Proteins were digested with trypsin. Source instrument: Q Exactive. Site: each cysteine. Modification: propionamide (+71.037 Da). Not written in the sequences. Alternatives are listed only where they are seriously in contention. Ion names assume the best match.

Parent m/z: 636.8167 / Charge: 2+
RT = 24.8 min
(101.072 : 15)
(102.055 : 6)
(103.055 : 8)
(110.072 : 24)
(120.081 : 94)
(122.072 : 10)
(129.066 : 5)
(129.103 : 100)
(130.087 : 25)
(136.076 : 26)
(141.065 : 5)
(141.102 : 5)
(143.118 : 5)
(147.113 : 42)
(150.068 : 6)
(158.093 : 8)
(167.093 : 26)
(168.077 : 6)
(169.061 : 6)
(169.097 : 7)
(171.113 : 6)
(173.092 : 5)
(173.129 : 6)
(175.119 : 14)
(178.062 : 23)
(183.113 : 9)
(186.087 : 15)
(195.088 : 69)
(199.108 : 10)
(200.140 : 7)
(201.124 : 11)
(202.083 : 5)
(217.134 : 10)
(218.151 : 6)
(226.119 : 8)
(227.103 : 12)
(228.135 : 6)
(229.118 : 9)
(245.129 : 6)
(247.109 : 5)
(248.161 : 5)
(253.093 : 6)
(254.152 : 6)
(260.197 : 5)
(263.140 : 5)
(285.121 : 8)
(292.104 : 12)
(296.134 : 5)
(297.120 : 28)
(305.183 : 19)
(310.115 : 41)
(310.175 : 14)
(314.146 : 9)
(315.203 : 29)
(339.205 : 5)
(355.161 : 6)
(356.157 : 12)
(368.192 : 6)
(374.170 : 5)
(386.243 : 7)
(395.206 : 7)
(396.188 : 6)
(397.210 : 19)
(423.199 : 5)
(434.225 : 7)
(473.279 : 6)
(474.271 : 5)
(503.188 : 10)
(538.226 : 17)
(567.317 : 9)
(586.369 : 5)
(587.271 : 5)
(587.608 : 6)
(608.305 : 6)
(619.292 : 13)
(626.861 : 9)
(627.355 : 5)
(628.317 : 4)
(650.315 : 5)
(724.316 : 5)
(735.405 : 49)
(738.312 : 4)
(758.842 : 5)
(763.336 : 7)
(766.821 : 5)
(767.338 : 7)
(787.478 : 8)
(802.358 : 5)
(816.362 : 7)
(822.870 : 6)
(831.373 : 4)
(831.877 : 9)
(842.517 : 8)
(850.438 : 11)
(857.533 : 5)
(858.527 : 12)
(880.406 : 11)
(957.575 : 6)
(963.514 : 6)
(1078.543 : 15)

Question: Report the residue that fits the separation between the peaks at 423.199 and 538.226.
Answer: The spacing comes out at 115.027. That corresponds to aspartate (D), residue mass 115.027.

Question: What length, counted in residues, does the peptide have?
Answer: Length: 12 residues.

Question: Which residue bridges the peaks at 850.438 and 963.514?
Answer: The match is leucine or isoleucine (L/I): gap 113.076, residue mass 113.084.

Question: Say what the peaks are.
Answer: 129.103 is y1-H2O+; 195.088 is b2+; 735.405 is y7+; 147.113 is y1+; 310.115 is b3+; 167.093 is a2+; 136.076 is immonium Y; 130.087 is y1-NH3+; 110.072 is immonium H; 397.210 is y3+; 538.226 is b5+; 1078.543 is y10+; 310.175 is y2+; 292.104 is b3-H2O+; 850.438 is y8+; 567.317 is y5+; 226.119 is internal PAG; 763.336 is b8+; 395.206 is a4+; 963.514 is y9+; 608.305 is y11++; 339.205 is internal PAGL; 423.199 is b4+

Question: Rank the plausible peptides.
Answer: GHDIDPAGLSYK (99%)

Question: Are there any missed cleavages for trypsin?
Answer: None.

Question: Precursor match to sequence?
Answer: The mass error is +3.3 ppm, as the calculated m/z is 636.8146.

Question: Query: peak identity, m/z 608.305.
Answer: The m/z 608.305 peak is y11++, meaning the last 11 residues (HDIDPAGLSYK), charge 2+.